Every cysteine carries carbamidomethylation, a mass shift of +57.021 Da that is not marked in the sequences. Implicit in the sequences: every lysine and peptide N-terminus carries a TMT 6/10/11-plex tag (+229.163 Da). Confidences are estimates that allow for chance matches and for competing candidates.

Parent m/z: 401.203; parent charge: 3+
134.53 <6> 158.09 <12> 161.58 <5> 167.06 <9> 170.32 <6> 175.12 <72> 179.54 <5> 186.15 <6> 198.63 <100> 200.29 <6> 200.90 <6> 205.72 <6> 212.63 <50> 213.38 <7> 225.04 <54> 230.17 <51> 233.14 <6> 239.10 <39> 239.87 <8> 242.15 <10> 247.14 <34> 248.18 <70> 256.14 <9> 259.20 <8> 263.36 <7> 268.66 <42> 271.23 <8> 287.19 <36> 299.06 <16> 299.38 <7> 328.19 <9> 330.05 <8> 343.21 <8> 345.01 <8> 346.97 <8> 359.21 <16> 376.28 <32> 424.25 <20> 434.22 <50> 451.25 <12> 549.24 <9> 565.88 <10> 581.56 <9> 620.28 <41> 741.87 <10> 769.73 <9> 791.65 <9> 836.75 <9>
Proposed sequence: GHSAADCVR (confidence 99%)
Mods: only the fixed ones
Formula: C45[13C]4H81N16[15N]O16S
Calculated mass: 1200.5872 Da
Matched intensity: 40%
Backbone bonds with an ion: 7 of 8
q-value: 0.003
Protein match: Pleckstrin homology domain-containing family H member 2 (PLEKHH2, Q8IVE3)
Organism: Homo sapiens
Neutral mass: 1200.587 Da
Residues the ladder does not order: C7-V8
Matched peaks: 158.09 (y1-NH3+) | 175.12 (y1+) | 212.63 (b2++) | 230.17 (tag ion) | 247.14 (b3-H2O++) | 256.14 (b3++) | 259.20 (a1+) | 287.19 (b1+) | 424.25 (b2+) | 434.22 (y3+) | 549.24 (y4+) | 620.28 (y5+)

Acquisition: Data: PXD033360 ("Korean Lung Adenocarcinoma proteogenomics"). This sample is of Homo sapiens origin. Experimental condition: material: lung tissue; clinical group: never-smoker lung adenocarcinoma without EGFR or ALK alteration; extract: tryptic peptides, high-pH reversed-phase fraction, global proteome; fraction: 12. Cleavage enzyme: trypsin. Which instrument and fragmentation? Q Exactive and HCD.